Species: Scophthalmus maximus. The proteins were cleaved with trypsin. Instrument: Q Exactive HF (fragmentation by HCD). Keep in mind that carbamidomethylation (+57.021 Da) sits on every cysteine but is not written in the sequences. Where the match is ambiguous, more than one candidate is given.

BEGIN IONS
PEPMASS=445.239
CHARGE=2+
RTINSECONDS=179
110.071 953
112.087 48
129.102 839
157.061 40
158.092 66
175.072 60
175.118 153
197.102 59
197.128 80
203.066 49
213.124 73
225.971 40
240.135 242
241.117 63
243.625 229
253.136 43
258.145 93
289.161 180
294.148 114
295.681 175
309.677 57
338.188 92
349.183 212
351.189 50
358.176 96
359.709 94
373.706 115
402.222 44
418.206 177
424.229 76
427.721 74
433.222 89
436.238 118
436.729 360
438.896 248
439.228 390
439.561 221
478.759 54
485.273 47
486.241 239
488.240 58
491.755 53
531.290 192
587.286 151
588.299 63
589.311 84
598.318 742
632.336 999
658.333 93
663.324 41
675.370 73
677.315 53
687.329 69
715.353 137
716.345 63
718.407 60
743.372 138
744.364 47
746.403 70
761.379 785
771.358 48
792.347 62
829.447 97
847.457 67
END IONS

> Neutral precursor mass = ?
888.463 Da; that is (m/z − 1.00728) times 2.

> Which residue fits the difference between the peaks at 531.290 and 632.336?
A difference of 101.046 is observed; it matches threonine (T), residue mass 101.048.

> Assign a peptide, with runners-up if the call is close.
KETIEGGR - 99%

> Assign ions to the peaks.
m/z 175.118: y1
m/z 289.161: y3
m/z 418.206: y4
m/z 531.290: y5
m/z 632.336: y6
m/z 761.379: y7
m/z 258.145: b2
m/z 658.333: b6
m/z 715.353: b7
m/z 158.092: y1-17
m/z 743.372: y7-18
m/z 744.364: y7-17
m/z 240.135: b2-18
m/z 241.117: b2-17
m/z 349.183: b7-18(2+)
m/z 436.238: precursor-18(2+)
m/z 436.729: precursor-17(2+)
m/z 112.087: imm. R-17

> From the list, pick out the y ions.
y1, y3, y4, y5, y6 and y7.

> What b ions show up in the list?
b2, b6 and b7.

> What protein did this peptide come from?
Pre-B-cell leukemia transcription factor-interacting protein 1-like (pbxip1a, A0A8D2ZNY3), residues 526 to 533 (other genes whose proteins hold it: 2).

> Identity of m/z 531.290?
The peak at m/z 531.290 comes from y5, that is, the last 5 residues (IEGGR), charge 1+.